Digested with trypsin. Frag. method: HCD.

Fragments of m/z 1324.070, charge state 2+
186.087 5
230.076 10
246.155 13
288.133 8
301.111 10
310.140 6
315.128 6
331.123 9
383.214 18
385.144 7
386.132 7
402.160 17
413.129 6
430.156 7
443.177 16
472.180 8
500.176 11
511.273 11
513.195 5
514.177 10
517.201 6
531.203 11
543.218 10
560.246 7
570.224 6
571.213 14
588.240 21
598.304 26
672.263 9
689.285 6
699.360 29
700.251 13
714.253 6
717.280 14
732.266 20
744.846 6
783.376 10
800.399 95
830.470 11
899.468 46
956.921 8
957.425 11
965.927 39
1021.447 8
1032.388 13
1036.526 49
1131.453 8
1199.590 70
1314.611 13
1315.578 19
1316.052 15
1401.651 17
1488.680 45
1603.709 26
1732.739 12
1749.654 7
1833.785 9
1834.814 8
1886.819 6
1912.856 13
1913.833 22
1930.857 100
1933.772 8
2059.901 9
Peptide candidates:
* WTDNAEPTEDSSDYHVTTSQHAR 0.99
Mods: none
Calculated mass: 2646.1219 Da
Explained intensity: 82%
Bond coverage: 19 of 22
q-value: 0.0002
Residues whose order the peaks leave open: W1-T2, D3-N4, A22-R23
Peak identities: internal NA = 186.087; internal DN = 230.076; y2 = 246.155; b2 = 288.133; internal DNA = 301.111; internal NAE = 315.128; internal TDN = 331.123; y3 = 383.214; internal TDNA = 402.160; internal DNAE = 430.156; internal PTED = 443.177; b4-NH3 = 500.176; y4 = 511.273; b4 = 517.201; a5 = 560.246; b5-H2O = 570.224; b5-NH3 = 571.213; b5 = 588.240; y5 = 598.304; a6 = 689.285; y6 = 699.360; b6-NH3 = 700.251; b6 = 717.280; y13++ = 744.846; y7-NH3 = 783.376; y7 = 800.399; y8 = 899.468; y17-H2O++ = 956.921; y17-NH3++ = 957.425; y17++ = 965.927; y18-H2O++ = 1021.447; y9 = 1036.526; y10 = 1199.590; y11 = 1314.611; y12 = 1401.651; y13 = 1488.680; y14 = 1603.709; y15 = 1732.739; y16 = 1833.785; y17-H2O = 1912.856; y17-NH3 = 1913.833; y17 = 1930.857; y18 = 2059.901